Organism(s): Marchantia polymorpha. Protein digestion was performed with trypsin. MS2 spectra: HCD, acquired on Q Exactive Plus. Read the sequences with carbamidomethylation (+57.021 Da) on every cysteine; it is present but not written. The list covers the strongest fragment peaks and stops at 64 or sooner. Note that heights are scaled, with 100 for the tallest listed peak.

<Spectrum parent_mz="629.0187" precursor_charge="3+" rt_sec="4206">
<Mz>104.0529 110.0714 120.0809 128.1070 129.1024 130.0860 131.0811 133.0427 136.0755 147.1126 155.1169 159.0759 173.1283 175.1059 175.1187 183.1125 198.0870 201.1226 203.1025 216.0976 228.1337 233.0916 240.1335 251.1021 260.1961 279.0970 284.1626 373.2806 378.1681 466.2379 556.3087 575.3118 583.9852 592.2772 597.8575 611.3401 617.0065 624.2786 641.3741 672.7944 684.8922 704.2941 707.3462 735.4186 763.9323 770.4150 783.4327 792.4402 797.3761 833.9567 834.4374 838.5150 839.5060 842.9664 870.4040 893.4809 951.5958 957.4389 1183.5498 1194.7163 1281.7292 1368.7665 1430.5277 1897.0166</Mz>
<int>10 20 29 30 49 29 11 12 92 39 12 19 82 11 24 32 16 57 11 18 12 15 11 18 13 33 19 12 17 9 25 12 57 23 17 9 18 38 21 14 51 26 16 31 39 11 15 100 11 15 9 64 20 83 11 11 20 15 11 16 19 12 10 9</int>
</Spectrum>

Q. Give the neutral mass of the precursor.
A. 1884.034 Da, the result of (m/z minus 1.00728) times 3.

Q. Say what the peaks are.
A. 147.11 y1 | 260.20 y2 | 373.28 y3 | 838.52 y7 | 951.60 y8 | 1194.72 y11 | 597.86 y11^2+ | 1281.73 y12 | 641.37 y12^2+ | 1368.77 y13 | 684.89 y13^2+ | 735.42 y14^2+ | 763.93 y15^2+ | 792.44 y16^2+ | 842.97 y17^2+ | 893.48 y18^2+ | 201.12 b2 | 129.10 y1-H2O | 130.09 y1-NH3 | 783.43 y16-H2O^2+ | 833.96 y17-H2O^2+ | 834.44 y17-NH3^2+ | 183.11 b2-H2O | 284.16 b3-H2O | 173.13 a2 | 131.08 internal TG-CO | 159.08 internal TG | 175.11 internal TT-CO | 198.09 internal TGG-H2O | 203.10 internal TT | 216.10 internal TGG | 466.24 internal PRPD

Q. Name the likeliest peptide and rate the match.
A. VTTGGTSSGSVIPRPDILK, 99%